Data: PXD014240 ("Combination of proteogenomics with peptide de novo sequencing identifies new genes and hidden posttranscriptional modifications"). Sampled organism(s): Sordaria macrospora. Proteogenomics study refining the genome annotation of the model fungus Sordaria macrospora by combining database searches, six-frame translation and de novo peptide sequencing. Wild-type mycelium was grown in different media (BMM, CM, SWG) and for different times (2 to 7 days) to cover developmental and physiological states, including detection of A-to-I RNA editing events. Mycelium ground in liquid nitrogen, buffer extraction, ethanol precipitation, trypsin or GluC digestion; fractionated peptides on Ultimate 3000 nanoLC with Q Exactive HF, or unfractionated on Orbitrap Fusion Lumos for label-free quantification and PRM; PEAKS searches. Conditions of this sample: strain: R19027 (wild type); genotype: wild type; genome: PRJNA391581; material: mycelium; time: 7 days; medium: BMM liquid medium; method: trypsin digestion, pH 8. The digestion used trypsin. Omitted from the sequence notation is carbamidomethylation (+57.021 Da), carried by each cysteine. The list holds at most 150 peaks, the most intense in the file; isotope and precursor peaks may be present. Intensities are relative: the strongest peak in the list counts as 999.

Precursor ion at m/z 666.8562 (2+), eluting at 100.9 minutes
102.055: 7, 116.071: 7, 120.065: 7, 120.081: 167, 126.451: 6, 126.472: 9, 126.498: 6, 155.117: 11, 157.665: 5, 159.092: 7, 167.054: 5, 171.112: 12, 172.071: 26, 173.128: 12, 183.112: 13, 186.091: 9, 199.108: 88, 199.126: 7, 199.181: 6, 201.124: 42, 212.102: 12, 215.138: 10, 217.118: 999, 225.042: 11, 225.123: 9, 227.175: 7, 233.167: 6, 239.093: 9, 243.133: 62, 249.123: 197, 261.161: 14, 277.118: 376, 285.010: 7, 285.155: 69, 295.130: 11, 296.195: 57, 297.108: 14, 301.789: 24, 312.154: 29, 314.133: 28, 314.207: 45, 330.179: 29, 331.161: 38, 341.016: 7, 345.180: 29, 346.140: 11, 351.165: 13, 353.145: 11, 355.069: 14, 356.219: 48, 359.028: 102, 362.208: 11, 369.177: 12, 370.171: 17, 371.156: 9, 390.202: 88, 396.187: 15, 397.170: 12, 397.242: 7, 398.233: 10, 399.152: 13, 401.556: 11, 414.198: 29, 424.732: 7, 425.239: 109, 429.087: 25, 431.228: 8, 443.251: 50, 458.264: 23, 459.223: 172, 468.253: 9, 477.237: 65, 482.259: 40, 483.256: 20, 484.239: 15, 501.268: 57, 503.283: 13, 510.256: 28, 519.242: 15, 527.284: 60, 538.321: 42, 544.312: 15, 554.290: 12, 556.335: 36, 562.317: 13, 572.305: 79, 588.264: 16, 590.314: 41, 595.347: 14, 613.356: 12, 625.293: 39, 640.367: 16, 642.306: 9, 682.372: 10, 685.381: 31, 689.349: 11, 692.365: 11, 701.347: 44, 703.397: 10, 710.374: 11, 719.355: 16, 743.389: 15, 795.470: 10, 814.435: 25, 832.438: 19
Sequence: FEISILELGNPT [99%]
Modified residues: none
Calculated mass: 1331.6973 Da
Cleavages seen: 9 of 11
Protein's organism: Sordaria macrospora
Precursor neutral mass: 1331.698 Da
Termini: one end was not made by the enzyme
Stretches of unproven order: F1-E2, L8-G9
Fragment matches:
m/z 120.07: y1
m/z 217.12: y2
m/z 331.16: y3
m/z 501.27: y5
m/z 743.39: y7
m/z 277.12: b2
m/z 390.20: b3
m/z 477.24: b4
m/z 590.31: b5
m/z 703.40: b6
m/z 832.44: b7
m/z 102.06: y1-H2O
m/z 199.11: y2-H2O
m/z 314.13: y3-NH3
m/z 370.17: y4-H2O
m/z 371.16: y4-NH3
m/z 483.26: y5-H2O
m/z 484.24: y5-NH3
m/z 459.22: b4-H2O
m/z 572.31: b5-H2O
m/z 685.38: b6-H2O
m/z 814.44: b7-H2O
m/z 249.12: a2
m/z 362.21: a3
m/z 171.11: LG internal
m/z 172.07: GN internal
m/z 173.13: IS-CO internal
m/z 183.11: IS-H2O internal
m/z 199.18: IL-CO internal
m/z 201.12: IS internal
m/z 212.10: NP internal
m/z 215.14: EI-CO internal
m/z 225.12: EI-H2O internal
m/z 227.18: IL internal
m/z 243.13: EI internal
m/z 285.16: LGN internal
m/z 296.20: ISI-H2O internal
m/z 314.21: ISI internal
m/z 356.22: ILE internal
m/z 414.20: ELGN internal
m/z 443.25: EISI internal
m/z 120.08: immonium F